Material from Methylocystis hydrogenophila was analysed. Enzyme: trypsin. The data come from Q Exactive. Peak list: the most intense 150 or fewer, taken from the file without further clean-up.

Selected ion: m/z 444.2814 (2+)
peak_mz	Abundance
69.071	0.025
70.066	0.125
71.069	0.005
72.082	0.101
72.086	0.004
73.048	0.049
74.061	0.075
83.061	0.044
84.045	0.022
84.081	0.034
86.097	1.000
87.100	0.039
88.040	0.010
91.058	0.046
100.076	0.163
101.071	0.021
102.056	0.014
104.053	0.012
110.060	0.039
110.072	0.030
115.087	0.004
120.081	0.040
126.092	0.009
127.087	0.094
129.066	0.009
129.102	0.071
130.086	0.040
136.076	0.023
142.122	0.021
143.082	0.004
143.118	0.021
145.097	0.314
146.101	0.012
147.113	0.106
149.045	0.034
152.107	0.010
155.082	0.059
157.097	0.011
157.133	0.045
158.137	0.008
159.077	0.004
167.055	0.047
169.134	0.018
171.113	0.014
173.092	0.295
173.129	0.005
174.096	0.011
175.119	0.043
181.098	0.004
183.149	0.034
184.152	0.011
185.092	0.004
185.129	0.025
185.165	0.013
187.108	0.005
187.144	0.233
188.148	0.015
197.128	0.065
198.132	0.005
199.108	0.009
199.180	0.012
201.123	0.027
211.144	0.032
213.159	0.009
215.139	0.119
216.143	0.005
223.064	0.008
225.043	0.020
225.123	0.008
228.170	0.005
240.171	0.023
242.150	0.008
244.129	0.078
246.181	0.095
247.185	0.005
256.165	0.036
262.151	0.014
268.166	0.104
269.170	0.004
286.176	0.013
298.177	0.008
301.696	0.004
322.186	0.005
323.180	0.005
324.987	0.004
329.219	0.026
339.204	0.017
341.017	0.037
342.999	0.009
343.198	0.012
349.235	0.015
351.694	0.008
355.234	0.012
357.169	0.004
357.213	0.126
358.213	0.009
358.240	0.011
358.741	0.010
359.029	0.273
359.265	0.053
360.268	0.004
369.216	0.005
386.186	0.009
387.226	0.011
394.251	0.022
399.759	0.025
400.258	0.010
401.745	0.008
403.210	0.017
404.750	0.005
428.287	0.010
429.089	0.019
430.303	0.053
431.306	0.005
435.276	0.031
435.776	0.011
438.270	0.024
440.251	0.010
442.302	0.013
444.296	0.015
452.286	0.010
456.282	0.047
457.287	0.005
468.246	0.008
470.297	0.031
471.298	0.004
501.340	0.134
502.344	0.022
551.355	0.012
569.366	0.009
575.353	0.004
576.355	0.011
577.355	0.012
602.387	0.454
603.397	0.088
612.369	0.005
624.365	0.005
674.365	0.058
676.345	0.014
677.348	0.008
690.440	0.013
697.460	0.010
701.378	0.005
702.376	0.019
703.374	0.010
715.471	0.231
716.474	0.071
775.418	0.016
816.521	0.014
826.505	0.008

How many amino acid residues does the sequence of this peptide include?
9 residues in total.

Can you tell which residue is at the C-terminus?
Lysine (K)

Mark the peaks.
[(147.113, "y1 +K"), (246.181, "y2 +V"), (359.265, "y3 +L"), (430.303, "y4 +A"), (501.340, "y5 +A"), (602.387, "y6 +T"), (301.696, "y6²⁺"), (715.471, "y7 +I"), (358.240, "y7²⁺"), (816.521, "y8 +T"), (173.092, "b2 +AT"), (286.176, "b3 +I"), (387.226, "b4 +T"), (129.102, "y1-H2O"), (130.086, "y1-NH3"), (228.170, "y2-H2O"), (697.460, "y7-H2O"), (349.235, "y7-H2O²⁺"), (399.759, "y8-H2O²⁺"), (155.082, "b2-H2O"), (268.166, "b3-H2O"), (369.216, "b4-H2O"), (440.251, "b5-H2O"), (145.097, "a2"), (435.276, "precursor-H2O²⁺"), (115.087, "internal-AA-CO"), (143.082, "internal-AA"), (185.165, "internal-LV-CO"), (187.144, "internal-TI-CO"), (197.128, "internal-TI-H2O"), (213.159, "internal-LV"), (215.139, "internal-TI"), (244.129, "internal-TAA"), (256.165, "internal-AAL"), (355.234, "internal-AALV"), (357.213, "internal-ITAA"), (72.082, "immonium V"), (74.061, "immonium T"), (84.081, "immonium K-NH3"), (86.097, "immonium L/I"), (87.100, "immonium L/I M+1"), (146.101, "a2 M+1"), (174.096, "b2 M+1"), (188.148, "internal-TI-CO M+1"), (198.132, "internal-TI-H2O M+1"), (216.143, "internal-TI M+1"), (247.185, "y2 M+1"), (269.170, "b3-H2O M+1"), (358.741, "y7²⁺ M+1"), (360.268, "y3 M+1"), (400.258, "y8-H2O²⁺ M+1"), (431.306, "y4 M+1"), (435.776, "precursor-H2O²⁺ M+1"), (502.344, "y5 M+1"), (716.474, "y7 M+1")]

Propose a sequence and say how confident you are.
* ATITAALVK (confidence 99%)
Further peaks fit a co-eluting peptide: AIGPIQMR (2+, m/z 443.25): y1 175.119, b2 185.129, b3 242.150, b4 339.204, b5 452.286, y6 701.378